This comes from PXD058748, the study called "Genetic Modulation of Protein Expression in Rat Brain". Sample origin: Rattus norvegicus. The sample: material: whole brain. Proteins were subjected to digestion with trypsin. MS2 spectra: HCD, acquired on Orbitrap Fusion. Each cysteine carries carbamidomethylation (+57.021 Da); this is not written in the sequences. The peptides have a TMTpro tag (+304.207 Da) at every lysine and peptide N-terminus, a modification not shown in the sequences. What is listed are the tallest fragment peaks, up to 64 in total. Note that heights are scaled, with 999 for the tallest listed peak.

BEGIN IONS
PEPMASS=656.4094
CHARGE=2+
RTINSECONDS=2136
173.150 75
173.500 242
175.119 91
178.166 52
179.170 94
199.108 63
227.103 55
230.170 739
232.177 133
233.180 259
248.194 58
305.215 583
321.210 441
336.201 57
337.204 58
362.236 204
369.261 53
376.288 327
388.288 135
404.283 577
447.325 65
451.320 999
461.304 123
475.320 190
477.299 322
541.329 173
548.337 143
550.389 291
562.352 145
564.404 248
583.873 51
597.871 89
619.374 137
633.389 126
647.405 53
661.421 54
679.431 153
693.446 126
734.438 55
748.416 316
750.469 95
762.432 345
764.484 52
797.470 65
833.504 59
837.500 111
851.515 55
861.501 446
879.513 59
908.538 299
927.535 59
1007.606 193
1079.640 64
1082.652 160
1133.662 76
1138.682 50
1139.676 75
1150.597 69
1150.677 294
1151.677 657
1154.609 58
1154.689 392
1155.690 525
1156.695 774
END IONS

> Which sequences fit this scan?
VASGELK, 0.99

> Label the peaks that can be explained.
305.215: tag ion | 376.288: a1 | 404.283: b1 | 447.325: a2 | 451.320: y1 | 475.320: b2 | 562.352: b3 | 564.404: y2 | 619.374: b4 | 647.405: precursor-H2O 2+ | 693.446: y3 | 748.416: b5 | 750.469: y4 | 833.504: a6 | 837.500: y5 | 861.501: b6 | 908.538: y6

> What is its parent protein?
Histone deacetylase (Hdac9, A0ABK0L7Q1), residues 788 to 794; the same sequence is also encoded elsewhere (other genes: 1).

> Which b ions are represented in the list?
b1, b2, b3, b4, b5 and b6.

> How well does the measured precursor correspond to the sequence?
The error is -1.0 ppm relative to the theoretical m/z of 656.4100.